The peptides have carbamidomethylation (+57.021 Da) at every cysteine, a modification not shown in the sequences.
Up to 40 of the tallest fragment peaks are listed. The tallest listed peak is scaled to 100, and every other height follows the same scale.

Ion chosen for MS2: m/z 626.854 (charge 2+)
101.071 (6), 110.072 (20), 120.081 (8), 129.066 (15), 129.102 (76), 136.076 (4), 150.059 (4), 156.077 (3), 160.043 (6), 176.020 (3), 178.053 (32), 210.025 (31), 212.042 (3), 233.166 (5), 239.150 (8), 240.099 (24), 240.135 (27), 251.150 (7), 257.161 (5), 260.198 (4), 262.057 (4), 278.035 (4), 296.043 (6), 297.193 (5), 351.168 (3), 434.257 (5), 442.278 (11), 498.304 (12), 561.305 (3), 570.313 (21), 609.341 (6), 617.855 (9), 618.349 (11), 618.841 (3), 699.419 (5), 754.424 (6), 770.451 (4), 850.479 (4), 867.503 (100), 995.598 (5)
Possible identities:
1. [+42.0106]-SQKPAKEGPRL (prob. 99%)
Modifications: acetylation on the N-terminus
Molecular formula: C54H93N17O17
Monoisotopic mass: 1251.6935 Da
Source protein: Myelin-associated oligodendrocyte basic protein (MOBP, Q13875)
Location: 2-12
Protein's organism: Homo sapiens
Stretches of unproven order: S1-Q2, K6-E7, G8-R10
Ions assigned:
101.071 6 immonium Q
110.072 20 ?
120.081 8 ?
129.066 15 ?
129.102 76 ?
136.076 4 ?
150.059 4 ?
156.077 3 ?
160.043 6 ?
176.020 3 ?
178.053 32 ?
210.025 31 ?
212.042 3 ?
233.166 5 ?
239.150 8 ?
240.099 24 b2-18
240.135 27 ?
251.150 7 ?
257.161 5 ?
260.198 4 ?
262.057 4 ?
278.035 4 ?
296.043 6 ?
297.193 5 int. KPA
351.168 3 ?
434.257 5 y8^2+
442.278 11 y4
498.304 12 y9^2+
561.305 3 b10^2+
570.313 21 ?
609.341 6 ?
617.855 9 precursor-18^2+
618.349 11 ?
618.841 3 ?
699.419 5 y6
754.424 6 ?
770.451 4 y7
850.479 4 y8-17
867.503 100 y8
995.598 5 y9

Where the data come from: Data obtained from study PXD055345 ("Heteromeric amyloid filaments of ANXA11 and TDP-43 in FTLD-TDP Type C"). Species: Homo sapiens. Sample conditions: material: prefrontal cortex, sarkosyl-insoluble filament extract; clinical group: FTLD-TDP type C; extract: sarkosyl-insoluble, chymotrypsin digest; fraction: 1. The digest was prepared with chymotrypsin. The measurements used Q Exactive Plus as the mass spectrometer and HCD for fragmentation.